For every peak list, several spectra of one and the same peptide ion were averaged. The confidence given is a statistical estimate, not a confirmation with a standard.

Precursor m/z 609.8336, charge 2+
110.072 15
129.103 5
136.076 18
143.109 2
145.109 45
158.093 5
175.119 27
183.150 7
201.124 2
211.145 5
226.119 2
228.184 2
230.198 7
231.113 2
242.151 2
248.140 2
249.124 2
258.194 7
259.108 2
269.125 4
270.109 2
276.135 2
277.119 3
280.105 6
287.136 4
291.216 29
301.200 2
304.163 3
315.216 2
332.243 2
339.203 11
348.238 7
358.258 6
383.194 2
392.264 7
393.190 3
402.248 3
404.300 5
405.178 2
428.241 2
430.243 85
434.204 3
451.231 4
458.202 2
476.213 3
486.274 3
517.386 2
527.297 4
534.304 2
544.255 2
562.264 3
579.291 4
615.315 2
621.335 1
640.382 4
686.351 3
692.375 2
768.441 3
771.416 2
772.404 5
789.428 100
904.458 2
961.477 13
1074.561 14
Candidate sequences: {"(+144.10)-IGDPIQFER": "very high, 99%"}
Modified residues: an iTRAQ 4-plex tag on the N-terminus
Molecular formula: C52[13C]3H87N14[15N]O16
Matched intensity: 72%
Bond coverage: 8 of 8
Order not shown by the fragments: none
What each peak is:
- 145.11: tag ion
- 158.09: y1-NH3+
- 175.12: y1+
- 183.15: PI-CO internal
- 211.15: PI internal
- 230.20: a1+
- 242.15: IQ internal
- 248.14: QF-CO internal
- 249.12: FE-CO internal
- 258.19: b1+
- 259.11: FE-H2O internal
- 270.11: GDP internal
- 276.14: QF internal
- 277.12: FE internal
- 287.14: y2-NH3+
- 304.16: y2+
- 315.22: b2+
- 339.20: PIQ internal
- 383.19: GDPI internal
- 402.25: a3+
- 405.18: QFE internal
- 430.24: b3+
- 434.20: y3-NH3+
- 451.23: y3+
- 486.27: PIQF internal
- 527.30: b4+
- 562.26: y4-NH3+
- 579.29: y4+
- 615.32: PIQFE internal
- 640.38: b5+
- 692.38: y5+
- 768.44: b6+
- 771.42: y6-H2O+
- 772.40: y6-NH3+
- 789.43: y6+
- 904.46: y7+
- 961.48: y8+

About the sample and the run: The analysed material came from Plasmodium falciparum. Fragmentation was carried out by HCD.